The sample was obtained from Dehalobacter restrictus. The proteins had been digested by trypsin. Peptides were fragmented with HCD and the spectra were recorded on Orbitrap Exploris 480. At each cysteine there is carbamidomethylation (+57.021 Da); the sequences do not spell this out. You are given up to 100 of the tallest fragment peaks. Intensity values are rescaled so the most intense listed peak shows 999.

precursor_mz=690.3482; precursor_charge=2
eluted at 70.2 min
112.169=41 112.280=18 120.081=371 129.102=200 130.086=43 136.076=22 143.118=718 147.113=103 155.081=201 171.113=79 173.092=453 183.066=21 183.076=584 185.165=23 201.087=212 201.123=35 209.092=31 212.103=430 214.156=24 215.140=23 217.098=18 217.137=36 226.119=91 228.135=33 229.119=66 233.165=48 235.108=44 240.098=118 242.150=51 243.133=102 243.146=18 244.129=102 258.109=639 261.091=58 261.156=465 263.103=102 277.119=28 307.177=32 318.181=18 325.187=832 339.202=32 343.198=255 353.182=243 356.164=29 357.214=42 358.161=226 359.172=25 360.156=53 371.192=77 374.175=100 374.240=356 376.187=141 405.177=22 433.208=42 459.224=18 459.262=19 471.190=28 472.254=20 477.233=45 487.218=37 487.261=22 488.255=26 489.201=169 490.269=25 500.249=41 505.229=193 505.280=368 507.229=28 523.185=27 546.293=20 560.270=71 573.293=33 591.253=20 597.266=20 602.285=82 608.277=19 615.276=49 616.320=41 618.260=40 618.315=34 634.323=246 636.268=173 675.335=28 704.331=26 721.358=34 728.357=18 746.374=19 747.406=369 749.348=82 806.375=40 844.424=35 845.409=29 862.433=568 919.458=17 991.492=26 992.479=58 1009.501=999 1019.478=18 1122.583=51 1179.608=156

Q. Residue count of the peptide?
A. 12 residues in total.

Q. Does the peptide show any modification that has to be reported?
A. No, none.

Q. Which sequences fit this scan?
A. EAGIFDLEMLNK (secure)

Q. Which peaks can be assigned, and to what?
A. 147.113 is y1, 261.156 is y2, 374.240 is y3, 505.280 is y4, 634.323 is y5, 747.406 is y6, 862.433 is y7, 1009.501 is y8, 1122.583 is y9, 1179.608 is y10, 201.087 is b2, 258.109 is b3, 371.192 is b4, 746.374 is b7, 129.102 is y1-H2O, 130.086 is y1-NH3, 243.146 is y2-H2O, 244.129 is y2-NH3, 357.214 is y3-NH3, 488.255 is y4-NH3, 844.424 is y7-H2O, 845.409 is y7-NH3, 991.492 is y8-H2O, 992.479 is y8-NH3, 183.076 is b2-H2O, 240.098 is b3-H2O, 353.182 is b4-H2O, 500.249 is b5-H2O, 615.276 is b6-H2O, 728.357 is b7-H2O, 173.092 is a2, 343.198 is a4, 143.118 is int. GI-CO, 171.113 is int. GI, 201.123 is int. DL-CO, 215.140 is int. LE-CO, 228.135 is int. LN, 229.119 is int. DL, 235.108 is int. FD-CO, 242.150 is int. AGI, 243.133 is int. LE, 261.091 is int. EM, 263.103 is int. FD, 318.181 is int. GIF, 356.164 is int. LEM-H2O, 358.161 is int. DLE, 359.172 is int. MLN, 374.175 is int. LEM, 376.187 is int. IFD, 433.208 is int. GIFD, 487.261 is int. LEML, 489.201 is int. DLEM, 505.229 is int. FDLE, 120.081 is F immonium